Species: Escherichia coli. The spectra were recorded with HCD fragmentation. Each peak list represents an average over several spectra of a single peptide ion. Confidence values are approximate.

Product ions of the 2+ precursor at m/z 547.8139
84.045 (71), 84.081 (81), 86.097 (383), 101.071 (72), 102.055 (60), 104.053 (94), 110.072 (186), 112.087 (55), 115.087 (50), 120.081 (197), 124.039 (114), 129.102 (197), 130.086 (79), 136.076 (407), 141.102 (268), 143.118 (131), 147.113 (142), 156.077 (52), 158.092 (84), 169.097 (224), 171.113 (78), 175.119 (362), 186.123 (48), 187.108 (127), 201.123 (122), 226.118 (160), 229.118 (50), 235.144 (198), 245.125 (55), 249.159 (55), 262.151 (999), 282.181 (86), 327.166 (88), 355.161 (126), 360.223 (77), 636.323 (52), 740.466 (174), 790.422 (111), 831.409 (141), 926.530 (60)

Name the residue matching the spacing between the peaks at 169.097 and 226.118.
Here the gap is 57.021, a match for glycine (G) with its residue mass of 57.021.

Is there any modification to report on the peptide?
Negative.

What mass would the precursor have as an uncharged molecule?
Result 1093.613 Da; calc: (m/z − 1.00728) × 2.

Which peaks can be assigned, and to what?
y1 147.113, y3 360.223, y7 740.466, y9 926.530, b2 169.097, b3 226.118, b4 355.161, y1-H2O 129.102, y1-NH3 130.086, a2 141.102, a4 327.166, internal PLA 282.181, imm E-H2O 84.045, imm K-NH3 84.081, imm L/I 86.097, imm E 102.055

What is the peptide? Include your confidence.
  PAGEPLAVNVK (confidence 99%)